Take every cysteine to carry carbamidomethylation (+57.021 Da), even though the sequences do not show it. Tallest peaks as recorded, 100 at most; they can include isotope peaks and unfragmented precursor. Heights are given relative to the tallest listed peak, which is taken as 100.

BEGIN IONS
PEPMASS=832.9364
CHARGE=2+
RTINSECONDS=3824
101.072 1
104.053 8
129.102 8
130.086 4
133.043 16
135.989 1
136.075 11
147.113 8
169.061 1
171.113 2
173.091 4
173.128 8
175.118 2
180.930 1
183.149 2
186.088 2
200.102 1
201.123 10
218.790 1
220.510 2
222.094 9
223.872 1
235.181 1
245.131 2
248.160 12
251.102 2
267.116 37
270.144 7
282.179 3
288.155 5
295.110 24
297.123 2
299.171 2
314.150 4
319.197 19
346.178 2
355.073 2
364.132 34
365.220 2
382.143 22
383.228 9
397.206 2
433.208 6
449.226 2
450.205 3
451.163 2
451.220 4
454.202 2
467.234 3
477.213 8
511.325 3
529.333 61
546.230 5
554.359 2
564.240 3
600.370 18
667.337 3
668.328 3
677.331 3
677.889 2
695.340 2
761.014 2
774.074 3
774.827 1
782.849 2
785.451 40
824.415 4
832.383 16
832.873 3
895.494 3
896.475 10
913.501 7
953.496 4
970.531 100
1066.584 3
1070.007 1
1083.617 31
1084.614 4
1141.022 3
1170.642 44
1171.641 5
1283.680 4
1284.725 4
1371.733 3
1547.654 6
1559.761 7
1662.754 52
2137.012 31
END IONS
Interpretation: MYSLSLGQGQAPIATK
Chance of being right: 0.99
Mods: none | Monoisotopic mass: 1663.8603 Da | Intensity explained: 72% | Backbone bonds with an ion: 12 of 15 | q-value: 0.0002
Explained peaks: 101.072 [imm. Q], 104.053 [imm. M], 129.102 [y_1-H2O], 130.086 [y_1-NH3], 136.075 [imm. Y], 147.113 [y_1], 171.113 [int LG], 173.091 [int AT], 173.128 [int SL-CO], 186.088 [int GQ], 200.102 [int QA], 201.123 [int SL], 248.160 [y_2], 251.102 [int YS], 267.116 [a_2], 270.144 [int SLS-H2O], 282.179 [int API], 288.155 [int SLS], 295.110 [b_2], 299.171 [int LGQ], 319.197 [y_3], 364.132 [b_3-H2O], 382.143 [b_3], 383.228 [int PIAT], 451.220 [int YSLS], 477.213 [b_4-H2O], 511.325 [y_5-H2O], 529.333 [y_5], 600.370 [y_6], 677.331 [b_6-H2O], 695.340 [b_6], 785.451 [y_8], 824.415 [parent-NH3^2+], 895.494 [y_9-H2O], 896.475 [y_9-NH3], 913.501 [y_9], 953.496 [y_10-NH3], 970.531 [y_10], 1066.584 [y_11-NH3], 1083.617 [y_11], 1084.614 [y_11 iso1], 1170.642 [y_12], 1171.641 [y_12 iso1]

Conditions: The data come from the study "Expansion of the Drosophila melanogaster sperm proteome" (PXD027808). Sample: Drosophila melanogaster. Experimental condition: strain: w1118; material: sperm from seminal vesicles; time: 7 days old; medium: cornmeal medium. The proteins underwent trypsin digestion. Spectra from Q Exactive.